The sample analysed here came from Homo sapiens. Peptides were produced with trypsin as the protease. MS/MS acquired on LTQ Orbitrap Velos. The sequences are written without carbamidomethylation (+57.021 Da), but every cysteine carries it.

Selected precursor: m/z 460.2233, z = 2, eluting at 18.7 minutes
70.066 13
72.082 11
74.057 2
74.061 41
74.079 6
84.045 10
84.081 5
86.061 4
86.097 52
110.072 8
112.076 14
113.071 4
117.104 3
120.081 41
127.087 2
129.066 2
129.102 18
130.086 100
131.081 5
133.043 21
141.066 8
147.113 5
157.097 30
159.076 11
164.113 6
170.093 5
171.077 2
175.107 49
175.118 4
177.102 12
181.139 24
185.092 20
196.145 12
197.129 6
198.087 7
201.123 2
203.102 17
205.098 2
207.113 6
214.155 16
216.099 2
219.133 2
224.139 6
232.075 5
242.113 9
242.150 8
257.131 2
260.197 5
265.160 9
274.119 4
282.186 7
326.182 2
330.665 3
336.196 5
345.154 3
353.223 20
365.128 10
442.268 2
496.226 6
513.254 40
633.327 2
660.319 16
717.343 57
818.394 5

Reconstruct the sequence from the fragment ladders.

Charge 2+ and m/z 460.2233 put the neutral mass of the precursor at 918.432 Da.

y series read C-terminus first; origin at water plus a proton (19.018):
y1 181.139: +162.121 = R(+6.02)
y2 282.186: +101.047 = T
y3 353.223: +71.037 = A
y4 513.254: +160.031 = C(+57.02)
y5 660.319: +147.065 = F
y6 717.343: +57.024 = G
y7 818.394: +101.051 = T
The whole peptide (MH+) lies 101.05 above the last y ion, matching T

matched_peptide = TTGFCATR[Label:13C(6)]; calculated_mass = 918.432 Da.

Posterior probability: 0.99
Peak assignments:
74.061 a1
120.081 immonium F
131.081 internal TG-CO
133.043 immonium C(cam)
141.066 internal TG-H2O
159.076 internal TG
164.113 y1-NH3
175.107 a2
177.102 internal GF-CO
181.139 y1
185.092 b2-H2O
203.102 b2
205.098 internal GF
232.075 internal CA
242.113 b3-H2O
257.131 y4++
265.160 y2-NH3
282.186 y2
330.665 y5++
336.196 y3-NH3
353.223 y3
365.128 internal GFC
496.226 y4-NH3
513.254 y4
660.319 y5
717.343 y6
818.394 y7